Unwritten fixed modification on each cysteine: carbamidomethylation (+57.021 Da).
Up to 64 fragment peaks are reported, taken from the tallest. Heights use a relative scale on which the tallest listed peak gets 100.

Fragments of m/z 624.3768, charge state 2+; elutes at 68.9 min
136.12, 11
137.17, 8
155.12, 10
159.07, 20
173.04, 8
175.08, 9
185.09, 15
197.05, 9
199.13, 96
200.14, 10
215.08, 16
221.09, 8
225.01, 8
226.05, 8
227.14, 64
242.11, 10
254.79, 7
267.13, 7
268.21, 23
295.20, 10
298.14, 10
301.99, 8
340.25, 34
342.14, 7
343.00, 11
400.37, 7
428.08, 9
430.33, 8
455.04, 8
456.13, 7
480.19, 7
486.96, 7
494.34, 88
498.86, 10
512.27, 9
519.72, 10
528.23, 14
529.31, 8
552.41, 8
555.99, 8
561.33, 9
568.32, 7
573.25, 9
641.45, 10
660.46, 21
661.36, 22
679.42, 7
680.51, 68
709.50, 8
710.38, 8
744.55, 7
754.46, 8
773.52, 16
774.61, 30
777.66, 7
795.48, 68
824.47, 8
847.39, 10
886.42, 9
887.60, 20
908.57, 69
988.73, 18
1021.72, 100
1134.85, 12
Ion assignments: 155.12 -> y1 +K(+8.01), 268.21 -> y2 +L, 494.34 -> y4 +PE, 680.51 -> y5 +W, 795.48 -> y6 +D, 908.57 -> y7 +I, 455.04 -> y7 2+, 1021.72 -> y8 +L, 1134.85 -> y9 +L, 227.14 -> b2 +LL, 340.25 -> b3 +L, 568.32 -> b5 +ID, 754.46 -> b6 +W, 777.66 -> y6-H2O, 199.13 -> a2, 159.07 -> imm. W
Best match: LLLIDWPELK(+8.01)
Conf.: 0.99
Other candidates: -
PTMs: a heavy SILAC label on K10
Formula: C55[13C]6H98N10[15N]2O15
Theoretical neutral mass: 1246.7417 Da
Mass error: -2.1 ppm
Residues whose order the peaks leave open: P7-E8

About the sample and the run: Derived from Homo sapiens. Experimental condition: strain: HEK293 Flp-In T-REx; material: whole cell lysate; medium: SILAC DMEM high glucose with 10% dialyzed FBS; time: 72 h after siRNA transfection; silac mix: TRABD siRNA versus non-targeting siRNA. The peptides come from proteins digested with trypsin. Instrument: Orbitrap Ascend, HCD. Low-resolution MS/MS; allow 0.5 m/z on fragment masses.